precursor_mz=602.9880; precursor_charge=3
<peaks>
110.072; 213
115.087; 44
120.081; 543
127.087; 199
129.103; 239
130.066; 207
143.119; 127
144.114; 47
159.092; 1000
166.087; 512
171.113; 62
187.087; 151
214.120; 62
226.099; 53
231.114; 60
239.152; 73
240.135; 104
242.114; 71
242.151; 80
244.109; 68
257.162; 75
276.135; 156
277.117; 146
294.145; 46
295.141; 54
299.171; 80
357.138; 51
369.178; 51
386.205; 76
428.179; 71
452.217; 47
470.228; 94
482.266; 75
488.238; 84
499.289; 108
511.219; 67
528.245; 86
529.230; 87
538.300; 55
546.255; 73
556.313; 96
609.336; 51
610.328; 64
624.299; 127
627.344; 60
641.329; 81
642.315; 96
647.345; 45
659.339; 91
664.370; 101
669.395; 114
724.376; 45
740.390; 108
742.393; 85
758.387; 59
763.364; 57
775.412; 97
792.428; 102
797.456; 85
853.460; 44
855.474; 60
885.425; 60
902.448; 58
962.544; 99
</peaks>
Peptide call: (+43.01)-KSADTLWGIQKELQF
Conf.: 50%
Next best: K(+43.01)SADTLWGIQKELQF, probability 30%
These differ only in where the modification sits.
Observed mass: 1805.942 Da
Matched peaks (best match):
| m/z | ion |
|---|---|
| 120.081 | imm(F) |
| 143.119 | int GI-CO |
| 144.114 | a1 |
| 159.092 | imm(W) |
| 166.087 | y1 |
| 171.113 | int GI |
| 242.114 | b2-NH3 |
| 242.151 | int IQ |
| 244.109 | int WG |
| 257.162 | int QK |
| 276.135 | y2-H2O |
| 277.117 | y2-NH3 |
| 294.145 | y2 |
| 299.171 | int GIQ |
| 386.205 | int QKE |
| 428.179 | b4-NH3 |
| 499.289 | int IQKE |
| 528.245 | b5-H2O |
| 529.230 | b5-NH3 |
| 546.255 | b5 |
| 627.344 | b11-H2O 2+ |
| 641.329 | b6-H2O |
| 642.315 | b6-NH3 |
| 647.345 | y5-NH3 |
| 659.339 | b6 |
| 664.370 | y5 |
| 792.428 | y6 |
| 902.448 | b8 |

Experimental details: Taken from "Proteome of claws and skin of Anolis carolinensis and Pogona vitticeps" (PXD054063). Organisms in this study: Anolis carolinensis and Pogona vitticeps. The sample: material: back skin. Proteins were digested with trypsin. Fragment spectra were generated by HCD and measured on Orbitrap Exploris 480.